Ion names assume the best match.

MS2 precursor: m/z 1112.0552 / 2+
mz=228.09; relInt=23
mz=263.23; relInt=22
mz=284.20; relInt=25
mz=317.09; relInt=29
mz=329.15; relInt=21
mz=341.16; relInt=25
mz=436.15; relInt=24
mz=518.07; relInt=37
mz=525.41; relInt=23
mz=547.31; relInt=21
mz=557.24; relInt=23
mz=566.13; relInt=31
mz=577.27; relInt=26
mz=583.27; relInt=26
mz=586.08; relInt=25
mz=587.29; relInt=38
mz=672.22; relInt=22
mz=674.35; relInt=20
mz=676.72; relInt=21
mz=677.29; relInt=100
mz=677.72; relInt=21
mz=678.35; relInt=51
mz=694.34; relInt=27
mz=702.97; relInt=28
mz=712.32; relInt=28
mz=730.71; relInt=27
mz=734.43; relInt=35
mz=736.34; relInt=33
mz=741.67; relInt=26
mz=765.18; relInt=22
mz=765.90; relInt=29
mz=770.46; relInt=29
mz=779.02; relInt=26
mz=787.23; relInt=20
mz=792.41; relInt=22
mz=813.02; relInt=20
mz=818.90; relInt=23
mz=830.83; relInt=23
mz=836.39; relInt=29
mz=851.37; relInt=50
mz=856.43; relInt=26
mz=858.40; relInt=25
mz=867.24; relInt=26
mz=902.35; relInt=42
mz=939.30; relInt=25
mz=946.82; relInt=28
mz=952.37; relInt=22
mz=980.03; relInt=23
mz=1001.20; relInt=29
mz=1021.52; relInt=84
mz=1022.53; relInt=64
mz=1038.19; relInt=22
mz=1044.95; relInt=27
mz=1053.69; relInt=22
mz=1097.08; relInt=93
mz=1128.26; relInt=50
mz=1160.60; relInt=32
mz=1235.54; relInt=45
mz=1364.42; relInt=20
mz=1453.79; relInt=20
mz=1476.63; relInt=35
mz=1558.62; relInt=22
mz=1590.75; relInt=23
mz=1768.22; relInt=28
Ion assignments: {"b(3)-H2O": 284.20, "y(5)": 677.29, "y(6)": 792.41, "y(14)++": 830.83, "y(10)": 1235.54, "y(12)": 1476.63}
Top candidate: TSIFNALIQGQEEDPNKYR
Match probability: 0.90
Molecular formula: C97H151N27O33 | Calculated monoisotopic mass: 2222.0968 Da | Precursor error: -0.4 ppm | Share of listed intensity explained: 13% | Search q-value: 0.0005 | Protein: Protein Thf1 (thf1, Q116P5) | Location: 74-92 | Order not fixed by the main ion series: T1-N5, A6-L7, I8-Q9, G10-E13, P15-R19

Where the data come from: The sample is from Trichodesmium erythraeum IMS101. Sample details: strain: IMS101. Protein digestion was performed with trypsin. Mass spectrometer used: Orbitrap Fusion. Fragment tolerance: 0.5 m/z.